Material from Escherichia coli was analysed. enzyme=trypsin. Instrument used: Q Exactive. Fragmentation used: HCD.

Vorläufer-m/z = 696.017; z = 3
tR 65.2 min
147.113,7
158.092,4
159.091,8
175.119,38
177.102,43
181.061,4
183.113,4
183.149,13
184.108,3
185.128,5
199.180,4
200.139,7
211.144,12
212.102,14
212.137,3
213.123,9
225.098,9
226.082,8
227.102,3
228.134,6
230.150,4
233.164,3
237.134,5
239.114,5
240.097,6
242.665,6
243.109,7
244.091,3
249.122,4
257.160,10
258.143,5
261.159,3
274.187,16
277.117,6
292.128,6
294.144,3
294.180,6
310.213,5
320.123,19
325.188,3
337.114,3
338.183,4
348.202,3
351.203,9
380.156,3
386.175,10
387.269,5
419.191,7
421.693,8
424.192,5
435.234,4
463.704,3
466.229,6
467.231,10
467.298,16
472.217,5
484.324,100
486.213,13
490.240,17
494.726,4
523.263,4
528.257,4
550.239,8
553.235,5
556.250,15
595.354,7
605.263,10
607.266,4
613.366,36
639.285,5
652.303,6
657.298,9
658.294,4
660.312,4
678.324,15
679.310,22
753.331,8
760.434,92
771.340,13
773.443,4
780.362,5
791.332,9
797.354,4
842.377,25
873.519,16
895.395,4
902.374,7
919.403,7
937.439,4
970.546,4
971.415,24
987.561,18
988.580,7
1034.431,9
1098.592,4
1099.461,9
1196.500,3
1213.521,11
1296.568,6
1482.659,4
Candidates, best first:
  [Carbamidomethyl]-FDVHTNAEQNLFEPIVR - 70%
Ion assignments: y1 = 175.119 | y2 = 274.187 | y3 = 387.269 | y4 = 484.324 | y4^2 = 242.665 | y5 = 613.366 | y6 = 760.434 | y7 = 873.519 | y8 = 987.561 | b2 = 320.123 | b3 = 419.191 | b4 = 556.250 | b5 = 657.298 | b6 = 771.340 | b6^2 = 386.175 | b7 = 842.377 | b7^2 = 421.693 | b8 = 971.415 | b8^2 = 486.213 | b9^2 = 550.239 | b10 = 1213.521 | b10^2 = 607.266 | y1-NH3 = 158.092 | y2-NH3 = 257.160 | y4-NH3 = 467.298 | y5-H2O = 595.354 | y9-NH3 = 1098.592 | b5-H2O = 639.285 | b6-H2O = 753.331 | b10-NH3 = 1196.500 | a1 = 177.102 | a2 = 292.128 | a4 = 528.257 | internal PI-CO = 183.149 | internal NL-CO = 200.139 | internal PI = 211.144 | internal EP = 227.102 | internal NL = 228.134 | internal LF-CO = 233.164 | internal VH = 237.134 | internal HT = 239.114 | internal QN = 243.109 | internal FE-CO = 249.122 | internal LF = 261.159 | internal FE = 277.117 | internal PIV = 310.213 | internal VHT = 338.183 | internal HTNA = 424.192